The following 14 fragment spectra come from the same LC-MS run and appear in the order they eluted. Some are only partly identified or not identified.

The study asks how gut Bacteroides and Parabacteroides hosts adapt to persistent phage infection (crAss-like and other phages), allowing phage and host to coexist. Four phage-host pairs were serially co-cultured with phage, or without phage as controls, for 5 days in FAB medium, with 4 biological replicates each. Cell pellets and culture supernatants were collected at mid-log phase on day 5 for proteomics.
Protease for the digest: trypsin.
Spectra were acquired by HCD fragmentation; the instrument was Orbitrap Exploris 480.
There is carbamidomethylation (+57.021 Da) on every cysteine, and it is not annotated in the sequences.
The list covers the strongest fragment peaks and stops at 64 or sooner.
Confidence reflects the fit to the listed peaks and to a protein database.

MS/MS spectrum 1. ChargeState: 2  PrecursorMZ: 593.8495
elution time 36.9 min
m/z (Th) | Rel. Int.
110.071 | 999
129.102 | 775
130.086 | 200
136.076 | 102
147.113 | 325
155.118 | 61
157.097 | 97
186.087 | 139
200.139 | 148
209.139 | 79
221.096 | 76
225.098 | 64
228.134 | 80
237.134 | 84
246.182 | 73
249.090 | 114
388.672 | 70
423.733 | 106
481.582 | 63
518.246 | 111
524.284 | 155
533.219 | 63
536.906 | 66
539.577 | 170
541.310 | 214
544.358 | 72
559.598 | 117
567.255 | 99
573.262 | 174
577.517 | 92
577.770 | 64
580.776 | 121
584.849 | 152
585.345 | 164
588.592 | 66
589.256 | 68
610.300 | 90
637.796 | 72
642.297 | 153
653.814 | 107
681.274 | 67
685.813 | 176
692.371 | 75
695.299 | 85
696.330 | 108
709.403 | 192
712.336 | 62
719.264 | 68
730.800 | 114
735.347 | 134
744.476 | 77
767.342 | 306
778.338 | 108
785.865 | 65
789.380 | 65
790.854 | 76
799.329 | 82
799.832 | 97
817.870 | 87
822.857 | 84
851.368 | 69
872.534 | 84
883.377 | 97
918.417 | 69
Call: QSVQTVGAIRK (probable)
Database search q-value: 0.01
Neutral mass: 1185.684 Da
Stretches of unproven order: Q1-V3, T5-V6, G7-R10
Matched peaks: y(1)-H2O at 129.102, y(1)-NH3 at 130.086, y(1) at 147.113, y(5) at 544.358, precursor-H2O++ at 584.849, precursor-NH3++ at 585.345, y(7) at 744.476, y(8) at 872.534

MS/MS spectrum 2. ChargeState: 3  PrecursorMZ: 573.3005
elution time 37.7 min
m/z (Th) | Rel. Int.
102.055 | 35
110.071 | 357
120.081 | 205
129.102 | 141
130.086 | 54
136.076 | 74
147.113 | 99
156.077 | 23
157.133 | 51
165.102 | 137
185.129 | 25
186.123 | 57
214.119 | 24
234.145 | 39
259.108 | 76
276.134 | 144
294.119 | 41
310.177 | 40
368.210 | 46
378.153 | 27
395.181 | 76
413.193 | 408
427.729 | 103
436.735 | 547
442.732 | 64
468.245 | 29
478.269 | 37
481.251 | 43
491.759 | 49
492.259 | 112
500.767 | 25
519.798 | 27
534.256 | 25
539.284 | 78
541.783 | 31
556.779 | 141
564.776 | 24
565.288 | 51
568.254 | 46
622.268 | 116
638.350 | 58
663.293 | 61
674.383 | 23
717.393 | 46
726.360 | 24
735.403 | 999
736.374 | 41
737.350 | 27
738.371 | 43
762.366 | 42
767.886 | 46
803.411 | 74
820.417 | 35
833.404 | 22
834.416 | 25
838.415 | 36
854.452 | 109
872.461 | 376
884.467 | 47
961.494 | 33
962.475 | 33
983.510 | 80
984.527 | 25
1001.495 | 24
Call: NKVRGEEAVISADDSK (probable)
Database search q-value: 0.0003
Neutral mass: 1716.880 Da
Stretches of unproven order: N1-K2, V3-A8, V9-I10, S11-D14
Matched peaks: immonium E at 102.055, y(1)-H2O at 129.102, y(1)-NH3 at 130.086, y(1) at 147.113, y(2) at 234.145, b(8)++ at 442.732, y(6) at 622.268, y(14)++ at 738.371, y(8) at 834.416, b(8) at 884.467
Another precursor seems to contribute: FQHPVAGTYK (2+, m/z 574.30): b(2) at 276.134, y(2) at 310.177, b(3) at 413.193, y(4) at 468.245, y(5) at 539.284, y(6) at 638.350, y(7) at 735.403, b(8) at 838.415, y(8) at 872.461

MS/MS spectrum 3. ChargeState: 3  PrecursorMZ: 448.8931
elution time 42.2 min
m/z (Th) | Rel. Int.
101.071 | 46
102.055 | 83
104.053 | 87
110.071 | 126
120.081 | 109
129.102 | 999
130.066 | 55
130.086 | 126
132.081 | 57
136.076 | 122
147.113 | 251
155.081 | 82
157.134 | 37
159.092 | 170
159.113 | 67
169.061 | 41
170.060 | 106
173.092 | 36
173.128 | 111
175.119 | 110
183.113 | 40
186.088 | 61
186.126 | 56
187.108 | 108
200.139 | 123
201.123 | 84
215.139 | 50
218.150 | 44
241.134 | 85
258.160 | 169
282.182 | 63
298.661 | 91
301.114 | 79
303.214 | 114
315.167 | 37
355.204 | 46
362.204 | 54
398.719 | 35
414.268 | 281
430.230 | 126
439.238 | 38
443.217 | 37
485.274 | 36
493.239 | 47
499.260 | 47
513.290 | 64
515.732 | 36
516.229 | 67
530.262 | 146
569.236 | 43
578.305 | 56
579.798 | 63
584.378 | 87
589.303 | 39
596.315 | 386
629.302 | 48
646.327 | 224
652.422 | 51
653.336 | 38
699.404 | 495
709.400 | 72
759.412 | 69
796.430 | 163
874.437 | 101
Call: WVGQDIGNGDKR (confident)
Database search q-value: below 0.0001
Neutral mass: 1343.657 Da
Stretches of unproven order: G3-Q4, N8-D10
Matched peaks: immonium Q at 101.071, immonium W at 159.092, y(1) at 175.119, a(2) at 258.160, y(2) at 303.214, precursor-NH3+++ at 443.217, y(9)-NH3++ at 493.239, y(10)++ at 530.262, b(5)-NH3 at 569.236, y(11)++ at 579.798, y(5) at 589.303, y(6)-NH3 at 629.302, y(6) at 646.327, y(7) at 759.412, y(8) at 874.437
Another precursor seems to contribute: AKDGIPGLK (2+, m/z 449.77): y(1) at 147.113, b(2) at 200.139, b(3) at 315.167, y(4) at 414.268, b(5) at 485.274, y(6) at 584.378, y(7) at 699.404

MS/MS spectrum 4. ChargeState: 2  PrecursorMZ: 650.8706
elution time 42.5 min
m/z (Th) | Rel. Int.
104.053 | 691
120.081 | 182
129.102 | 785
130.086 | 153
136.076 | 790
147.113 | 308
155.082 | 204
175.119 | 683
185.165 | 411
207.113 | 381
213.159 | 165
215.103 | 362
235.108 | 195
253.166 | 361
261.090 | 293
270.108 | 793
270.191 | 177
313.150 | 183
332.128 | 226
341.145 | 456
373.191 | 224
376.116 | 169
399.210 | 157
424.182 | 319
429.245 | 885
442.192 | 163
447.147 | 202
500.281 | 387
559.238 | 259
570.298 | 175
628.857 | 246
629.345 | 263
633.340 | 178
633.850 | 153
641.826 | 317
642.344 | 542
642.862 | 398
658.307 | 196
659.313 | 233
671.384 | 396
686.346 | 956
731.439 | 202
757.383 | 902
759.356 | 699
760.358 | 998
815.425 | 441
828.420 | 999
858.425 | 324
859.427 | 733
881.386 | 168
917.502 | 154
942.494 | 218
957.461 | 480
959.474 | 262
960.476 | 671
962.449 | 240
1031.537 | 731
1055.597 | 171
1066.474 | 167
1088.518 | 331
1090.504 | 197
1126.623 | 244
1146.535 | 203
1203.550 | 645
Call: IRNGETLGTIAR (probable)
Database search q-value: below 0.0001
Neutral mass: 1299.727 Da
Stretches of unproven order: I1-R2, G4-E5, T6-T9
Matched peaks: y(1) at 175.119, b(2)-NH3 at 253.166, b(2) at 270.191, y(5)-NH3 at 500.281, b(5) at 570.298, y(7) at 731.439, y(9) at 917.502, b(9) at 942.494, y(10) at 1031.537, b(10) at 1055.597, b(11) at 1126.623
Another precursor seems to contribute: VDMEAAGEAPANK (2+, m/z 651.80): y(1) at 147.113, b(2) at 215.103, y(4) at 429.245, y(7) at 686.346, y(8) at 757.383, y(9) at 828.420, y(10) at 957.461

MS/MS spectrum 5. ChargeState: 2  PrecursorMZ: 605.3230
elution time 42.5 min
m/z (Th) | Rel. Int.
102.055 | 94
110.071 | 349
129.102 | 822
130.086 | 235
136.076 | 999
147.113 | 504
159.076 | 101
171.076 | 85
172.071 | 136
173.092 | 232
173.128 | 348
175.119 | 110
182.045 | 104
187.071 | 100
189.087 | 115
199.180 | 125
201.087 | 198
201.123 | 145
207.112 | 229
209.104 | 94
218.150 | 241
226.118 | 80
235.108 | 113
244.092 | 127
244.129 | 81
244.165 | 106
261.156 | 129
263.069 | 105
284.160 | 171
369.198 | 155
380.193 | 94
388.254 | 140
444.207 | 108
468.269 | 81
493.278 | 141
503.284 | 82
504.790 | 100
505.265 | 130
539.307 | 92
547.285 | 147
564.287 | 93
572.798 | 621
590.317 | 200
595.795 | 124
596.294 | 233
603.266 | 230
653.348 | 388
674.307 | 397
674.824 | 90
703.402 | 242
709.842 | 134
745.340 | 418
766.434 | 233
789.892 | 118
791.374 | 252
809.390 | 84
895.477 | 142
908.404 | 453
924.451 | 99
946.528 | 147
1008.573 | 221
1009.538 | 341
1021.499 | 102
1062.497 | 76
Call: SLNEINAVGHR (confident)
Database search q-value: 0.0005
Neutral mass: 1208.631 Da
Stretches of unproven order: S1-L2, G9-H10
Matched peaks: immonium E at 102.055, immonium H at 110.071, a(2) at 173.128, y(1) at 175.119, b(2) at 201.123, y(3) at 369.198, b(4) at 444.207, y(4) at 468.269, y(9)++ at 505.265, y(5) at 539.307, y(6) at 653.348, y(7) at 766.434, y(8) at 895.477

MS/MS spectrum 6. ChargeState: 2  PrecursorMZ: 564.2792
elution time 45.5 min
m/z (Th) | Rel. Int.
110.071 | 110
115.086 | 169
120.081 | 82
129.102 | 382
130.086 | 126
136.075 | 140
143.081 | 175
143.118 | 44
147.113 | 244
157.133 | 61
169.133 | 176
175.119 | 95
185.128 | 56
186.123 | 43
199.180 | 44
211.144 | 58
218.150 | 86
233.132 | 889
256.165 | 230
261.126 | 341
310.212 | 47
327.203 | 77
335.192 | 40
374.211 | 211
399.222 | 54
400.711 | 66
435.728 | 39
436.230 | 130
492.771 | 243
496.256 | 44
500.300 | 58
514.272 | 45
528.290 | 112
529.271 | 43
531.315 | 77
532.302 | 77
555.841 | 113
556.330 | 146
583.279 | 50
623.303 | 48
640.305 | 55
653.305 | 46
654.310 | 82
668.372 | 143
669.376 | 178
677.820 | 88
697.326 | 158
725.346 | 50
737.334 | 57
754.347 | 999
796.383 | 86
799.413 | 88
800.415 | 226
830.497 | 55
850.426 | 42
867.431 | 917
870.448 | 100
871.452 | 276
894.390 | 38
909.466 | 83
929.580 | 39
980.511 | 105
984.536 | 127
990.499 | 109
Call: M[+15.9949]IIGGGSAYSR (confident)
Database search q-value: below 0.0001
Neutral mass: 1126.544 Da
Stretches of unproven order: A8-S10
Matched peaks: immonium Y at 136.075, y(1) at 175.119, a(2) at 233.132, b(2) at 261.126, b(3)-CH4SO at 310.212, b(3) at 374.211, y(4) at 496.256, y(5) at 583.279, y(6) at 640.305, y(7) at 697.326, y(8) at 754.347, y(9) at 867.431, y(10) at 980.511
Another precursor seems to contribute: AALAMHAELAK (2+, m/z 563.31): b(2) at 143.081, y(1) at 147.113, y(2) at 218.150, b(3) at 256.165, b(4) at 327.203, y(5) at 531.315, y(6) at 668.372, y(7) at 799.413, y(8) at 870.448

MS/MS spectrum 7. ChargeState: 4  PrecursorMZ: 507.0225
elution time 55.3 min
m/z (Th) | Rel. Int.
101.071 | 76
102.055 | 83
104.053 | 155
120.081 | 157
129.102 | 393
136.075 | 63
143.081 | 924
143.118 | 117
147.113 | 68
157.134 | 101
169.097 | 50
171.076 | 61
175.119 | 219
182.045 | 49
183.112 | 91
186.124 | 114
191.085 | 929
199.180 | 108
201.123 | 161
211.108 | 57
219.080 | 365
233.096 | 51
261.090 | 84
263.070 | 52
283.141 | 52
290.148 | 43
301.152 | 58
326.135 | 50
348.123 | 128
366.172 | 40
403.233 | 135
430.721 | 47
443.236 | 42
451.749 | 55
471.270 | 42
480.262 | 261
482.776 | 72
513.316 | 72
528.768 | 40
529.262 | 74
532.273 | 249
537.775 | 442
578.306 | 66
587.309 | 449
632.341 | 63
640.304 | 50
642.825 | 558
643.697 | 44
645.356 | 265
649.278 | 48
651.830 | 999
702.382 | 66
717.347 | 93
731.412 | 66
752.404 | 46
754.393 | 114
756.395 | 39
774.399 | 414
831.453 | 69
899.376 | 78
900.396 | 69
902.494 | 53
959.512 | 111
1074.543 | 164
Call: LISGFSEQITPKEYKER (possible)
Neutral mass: 2024.061 Da
Matched peaks: immonium Q at 101.071, immonium E at 102.055, immonium F at 120.081, immonium Y at 136.075, y(1) at 175.119, a(2) at 199.180, b(6)-H2O at 587.309, y(12)++ at 754.393
Another precursor seems to contribute: SMEVDGKEIEIDR (3+, m/z 507.58): b(2) at 219.080, y(2) at 290.148, b(3) at 348.123, y(3) at 403.233, y(4) at 532.273, y(5) at 645.356, y(6) at 774.399, y(7) at 902.494, y(8) at 959.512, y(9) at 1074.543

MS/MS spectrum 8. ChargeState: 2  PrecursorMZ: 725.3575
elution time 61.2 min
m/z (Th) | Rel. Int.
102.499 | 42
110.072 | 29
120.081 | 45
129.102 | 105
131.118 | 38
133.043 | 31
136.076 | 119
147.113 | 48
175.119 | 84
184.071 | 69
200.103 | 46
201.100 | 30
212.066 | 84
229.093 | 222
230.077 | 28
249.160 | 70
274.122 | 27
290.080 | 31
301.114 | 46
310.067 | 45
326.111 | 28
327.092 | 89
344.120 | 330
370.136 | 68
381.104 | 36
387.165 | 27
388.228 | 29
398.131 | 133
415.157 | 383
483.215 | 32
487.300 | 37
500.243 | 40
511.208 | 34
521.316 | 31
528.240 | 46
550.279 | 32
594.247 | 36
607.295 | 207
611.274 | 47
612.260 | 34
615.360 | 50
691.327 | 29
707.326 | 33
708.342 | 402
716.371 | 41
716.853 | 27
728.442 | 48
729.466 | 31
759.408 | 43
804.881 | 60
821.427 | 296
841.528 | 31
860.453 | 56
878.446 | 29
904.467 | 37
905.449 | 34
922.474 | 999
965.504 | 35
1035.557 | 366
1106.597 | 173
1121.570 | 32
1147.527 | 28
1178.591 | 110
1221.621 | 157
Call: NNDAITLTGNNFR (confident)
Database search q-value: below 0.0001
Neutral mass: 1448.700 Da
Stretches of unproven order: G9-F12
Matched peaks: immonium F at 120.081, y(1) at 175.119, a(2) at 201.100, b(2)-NH3 at 212.066, b(2) at 229.093, int. ND at 230.077, int. NDA at 301.114, b(3)-H2O at 326.111, b(3)-NH3 at 327.092, b(3) at 344.120, a(4) at 387.165, b(4)-NH3 at 398.131, b(4) at 415.157, a(5) at 500.243, b(5) at 528.240, y(5) at 607.295, b(6)-H2O at 611.274, b(6)-NH3 at 612.260, y(6) at 708.342, y(7) at 821.427, y(8)-H2O at 904.467, y(8)-NH3 at 905.449, y(8) at 922.474, y(9) at 1035.557, y(10) at 1106.597, y(11) at 1221.621
Another precursor seems to contribute: TPSNFRGEGSNPSLLQVGGVR (3+, m/z 724.71): y(4) at 388.228, y(5) at 487.300, y(6) at 615.360, y(7) at 728.442, y(8) at 841.528

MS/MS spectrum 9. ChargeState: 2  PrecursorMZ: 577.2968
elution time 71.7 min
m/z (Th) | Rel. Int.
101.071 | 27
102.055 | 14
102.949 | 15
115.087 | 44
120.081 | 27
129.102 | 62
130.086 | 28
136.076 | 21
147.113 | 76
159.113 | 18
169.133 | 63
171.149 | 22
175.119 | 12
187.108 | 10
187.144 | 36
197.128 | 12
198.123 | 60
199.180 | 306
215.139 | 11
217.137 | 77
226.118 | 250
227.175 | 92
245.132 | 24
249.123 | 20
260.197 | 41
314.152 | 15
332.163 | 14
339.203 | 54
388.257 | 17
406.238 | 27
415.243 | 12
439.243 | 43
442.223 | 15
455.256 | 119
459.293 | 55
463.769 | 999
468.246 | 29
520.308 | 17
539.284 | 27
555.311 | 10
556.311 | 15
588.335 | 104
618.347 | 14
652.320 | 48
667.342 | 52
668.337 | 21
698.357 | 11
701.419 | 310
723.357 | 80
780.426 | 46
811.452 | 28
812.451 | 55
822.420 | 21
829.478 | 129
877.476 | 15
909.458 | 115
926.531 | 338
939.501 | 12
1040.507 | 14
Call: LMSVAGAYWR (probable)
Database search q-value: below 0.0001
Neutral mass: 1152.579 Da
Stretches of unproven order: G6-W9
Matched peaks: immonium Y at 136.076, y(1) at 175.119, a(2) at 217.137, b(2) at 245.132, b(3)-H2O at 314.152, b(3) at 332.163, y(5) at 652.320, y(6) at 723.357, y(7) at 822.420, y(8) at 909.458, y(9) at 1040.507
Another precursor seems to contribute: LLPQIEAQLK (2+, m/z 576.85): y(1) at 147.113, b(2) at 227.175, y(2) at 260.197, y(3) at 388.257, y(4) at 459.293, y(5) at 588.335, y(6) at 701.419, y(7) at 829.478, y(8) at 926.531

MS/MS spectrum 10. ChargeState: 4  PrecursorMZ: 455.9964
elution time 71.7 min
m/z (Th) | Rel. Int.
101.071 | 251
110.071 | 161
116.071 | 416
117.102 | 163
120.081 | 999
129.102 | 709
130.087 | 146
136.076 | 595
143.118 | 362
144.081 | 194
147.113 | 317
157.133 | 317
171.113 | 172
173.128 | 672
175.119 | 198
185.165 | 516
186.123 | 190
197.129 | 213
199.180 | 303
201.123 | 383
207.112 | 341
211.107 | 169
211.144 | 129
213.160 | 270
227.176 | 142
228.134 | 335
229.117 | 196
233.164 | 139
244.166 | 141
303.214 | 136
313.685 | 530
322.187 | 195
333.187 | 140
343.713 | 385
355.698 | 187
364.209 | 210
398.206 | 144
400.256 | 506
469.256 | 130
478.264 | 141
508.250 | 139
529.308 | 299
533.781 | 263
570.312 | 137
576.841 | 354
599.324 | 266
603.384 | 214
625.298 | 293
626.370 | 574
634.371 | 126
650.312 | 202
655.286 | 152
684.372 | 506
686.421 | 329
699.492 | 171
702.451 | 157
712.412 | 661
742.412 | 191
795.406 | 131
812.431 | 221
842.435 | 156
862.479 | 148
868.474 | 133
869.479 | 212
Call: SFKDFLQLDTPPEKR (probable)
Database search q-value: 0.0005
Neutral mass: 1819.956 Da
Stretches of unproven order: S1-F5, L6-Q7, P12-E13
Matched peaks: immonium Q at 101.071, immonium F at 120.081, y(1) at 175.119, a(2) at 207.112, y(2) at 303.214, y(5)++ at 313.685, y(6)-NH3++ at 355.698, y(6)++ at 364.209, y(8)-H2O++ at 469.256, y(8)++ at 478.264, y(4) at 529.308, y(9)-NH3++ at 533.781, b(5) at 625.298, y(7) at 842.435

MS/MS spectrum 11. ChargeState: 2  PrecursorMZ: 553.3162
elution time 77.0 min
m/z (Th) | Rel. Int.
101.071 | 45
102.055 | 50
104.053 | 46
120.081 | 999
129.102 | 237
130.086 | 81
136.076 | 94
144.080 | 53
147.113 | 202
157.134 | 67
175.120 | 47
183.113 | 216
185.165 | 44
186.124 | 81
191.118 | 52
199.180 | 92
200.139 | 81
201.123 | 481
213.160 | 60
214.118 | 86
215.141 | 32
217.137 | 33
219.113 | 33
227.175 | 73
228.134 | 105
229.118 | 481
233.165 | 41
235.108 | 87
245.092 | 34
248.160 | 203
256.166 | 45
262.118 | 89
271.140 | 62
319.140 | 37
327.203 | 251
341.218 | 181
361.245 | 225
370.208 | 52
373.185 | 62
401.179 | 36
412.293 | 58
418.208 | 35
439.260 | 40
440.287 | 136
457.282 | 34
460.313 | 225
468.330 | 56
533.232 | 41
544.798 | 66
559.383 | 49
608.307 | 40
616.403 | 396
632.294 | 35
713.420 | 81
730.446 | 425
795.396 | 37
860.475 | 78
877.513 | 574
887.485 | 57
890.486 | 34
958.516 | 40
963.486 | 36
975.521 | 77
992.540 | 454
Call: LDFNGVVLTK (confident)
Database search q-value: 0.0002
Neutral mass: 1104.618 Da
Stretches of unproven order: none
Matched peaks: immonium F at 120.081, y(1)-H2O at 129.102, y(1)-NH3 at 130.086, y(1) at 147.113, int. VL-CO at 185.165, a(2) at 201.123, int. VL at 213.160, int. LT at 215.141, b(2) at 229.118, y(2) at 248.160, int. GVV at 256.166, int. FN at 262.118, int. NGV at 271.140, int. FNG at 319.140, y(3) at 361.245, int. NGVV at 370.208, int. FNGV at 418.208, y(8)++ at 439.260, y(4) at 460.313, precursor-NH3++ at 544.798, y(5) at 559.383, y(6) at 616.403, y(7)-NH3 at 713.420, y(7) at 730.446, y(8) at 877.513, y(9)-NH3 at 975.521, y(9) at 992.540

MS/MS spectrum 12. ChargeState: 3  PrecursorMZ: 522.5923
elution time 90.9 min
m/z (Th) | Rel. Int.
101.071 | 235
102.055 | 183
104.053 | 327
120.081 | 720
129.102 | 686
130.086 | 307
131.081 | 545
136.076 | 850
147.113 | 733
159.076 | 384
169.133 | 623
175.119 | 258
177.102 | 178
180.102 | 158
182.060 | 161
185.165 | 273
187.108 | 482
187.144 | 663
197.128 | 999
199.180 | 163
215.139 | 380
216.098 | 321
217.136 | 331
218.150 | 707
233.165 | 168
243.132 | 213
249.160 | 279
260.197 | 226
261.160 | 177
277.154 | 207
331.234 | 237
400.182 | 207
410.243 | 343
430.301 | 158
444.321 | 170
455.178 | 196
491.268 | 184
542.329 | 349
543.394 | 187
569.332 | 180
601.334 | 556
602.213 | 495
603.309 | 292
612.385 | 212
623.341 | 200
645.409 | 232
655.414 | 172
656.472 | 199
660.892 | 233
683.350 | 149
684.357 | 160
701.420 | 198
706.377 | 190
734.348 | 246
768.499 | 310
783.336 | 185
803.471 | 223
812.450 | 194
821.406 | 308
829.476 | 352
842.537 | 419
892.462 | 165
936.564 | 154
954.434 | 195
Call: DVNAVLGYMEQQAK (probable)
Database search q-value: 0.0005
Neutral mass: 1564.755 Da
Stretches of unproven order: D1-A4, V5-L6, G7-Y8, E10-Q12
Matched peaks: immonium Q at 101.071, immonium E at 102.055, immonium M at 104.053, y(1)-H2O at 129.102, y(1)-NH3 at 130.086, immonium Y at 136.076, y(1) at 147.113, a(2) at 187.108, y(2) at 218.150, b(4) at 400.182, y(5) at 603.309, y(6) at 734.348, y(8) at 954.434

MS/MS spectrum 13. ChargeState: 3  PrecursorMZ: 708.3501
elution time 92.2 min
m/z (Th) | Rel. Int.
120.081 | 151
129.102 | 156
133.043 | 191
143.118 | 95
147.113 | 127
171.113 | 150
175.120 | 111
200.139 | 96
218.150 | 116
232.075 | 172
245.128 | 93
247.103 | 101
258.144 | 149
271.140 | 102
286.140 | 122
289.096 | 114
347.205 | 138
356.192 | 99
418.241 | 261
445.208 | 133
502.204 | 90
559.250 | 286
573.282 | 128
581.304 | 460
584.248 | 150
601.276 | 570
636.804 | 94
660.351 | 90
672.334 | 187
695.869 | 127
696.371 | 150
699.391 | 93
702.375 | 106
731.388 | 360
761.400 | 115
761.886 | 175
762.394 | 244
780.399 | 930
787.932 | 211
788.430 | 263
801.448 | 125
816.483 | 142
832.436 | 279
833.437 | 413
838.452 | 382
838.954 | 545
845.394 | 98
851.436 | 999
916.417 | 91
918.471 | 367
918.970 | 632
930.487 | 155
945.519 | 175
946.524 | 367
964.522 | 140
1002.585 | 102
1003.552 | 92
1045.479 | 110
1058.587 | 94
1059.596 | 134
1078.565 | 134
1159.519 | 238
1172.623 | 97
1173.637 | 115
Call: ACGVNVPFAENLAAQYAATR (confident)
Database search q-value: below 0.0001
Neutral mass: 2122.028 Da
Stretches of unproven order: A1-C2, V4-N5, P7-F8, A9-E10, A14-Q15, A18-T19
Matched peaks: immonium F at 120.081, immonium C(cam) at 133.043, y(1) at 175.120, b(2) at 232.075, int. PF at 245.128, int. GVN at 271.140, b(3) at 289.096, y(3) at 347.205, y(4) at 418.241, int. PFAE at 445.208, b(5) at 502.204, int. PFAEN at 559.250, a(6) at 573.282, y(5) at 581.304, b(6)-NH3 at 584.248, b(6) at 601.276, int. PFAENL at 672.334, y(14)++ at 761.886, y(7)-H2O at 762.394, y(7) at 780.399, b(8) at 845.394, y(8) at 851.436, y(9) at 964.522, b(10) at 1045.479, y(10) at 1078.565, b(11) at 1159.519
Another precursor seems to contribute: LGANLLAECLALR (2+, m/z 707.40): b(2) at 171.113, b(4) at 356.192, y(6) at 761.400, y(7) at 832.436, y(8) at 945.519

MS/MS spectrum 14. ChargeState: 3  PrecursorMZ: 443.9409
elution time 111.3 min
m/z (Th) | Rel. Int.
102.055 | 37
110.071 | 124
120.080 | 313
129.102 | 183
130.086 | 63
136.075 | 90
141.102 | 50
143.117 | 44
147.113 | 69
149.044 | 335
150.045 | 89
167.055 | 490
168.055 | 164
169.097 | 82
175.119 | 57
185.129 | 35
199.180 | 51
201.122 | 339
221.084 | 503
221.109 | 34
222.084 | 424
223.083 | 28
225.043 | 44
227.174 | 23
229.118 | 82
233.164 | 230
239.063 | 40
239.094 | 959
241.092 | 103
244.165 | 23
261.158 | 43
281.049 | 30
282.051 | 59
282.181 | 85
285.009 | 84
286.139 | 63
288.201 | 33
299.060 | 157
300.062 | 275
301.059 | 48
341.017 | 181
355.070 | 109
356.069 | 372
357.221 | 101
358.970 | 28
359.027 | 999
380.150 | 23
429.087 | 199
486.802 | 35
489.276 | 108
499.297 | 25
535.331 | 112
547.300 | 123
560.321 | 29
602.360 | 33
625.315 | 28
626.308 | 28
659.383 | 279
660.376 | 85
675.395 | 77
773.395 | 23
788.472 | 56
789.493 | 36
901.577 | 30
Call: FLPAILKGIMAR (probable)
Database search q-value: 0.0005
Neutral mass: 1328.801 Da
Stretches of unproven order: F1-L2, A4-I5, G8-A11
Matched peaks: immonium F at 120.080, y(1) at 175.119, a(2) at 233.164, b(2) at 261.158, y(10)+++ at 357.221, y(9)++ at 486.802, y(10)++ at 535.331, y(5) at 547.300, y(6) at 675.395, y(7) at 788.472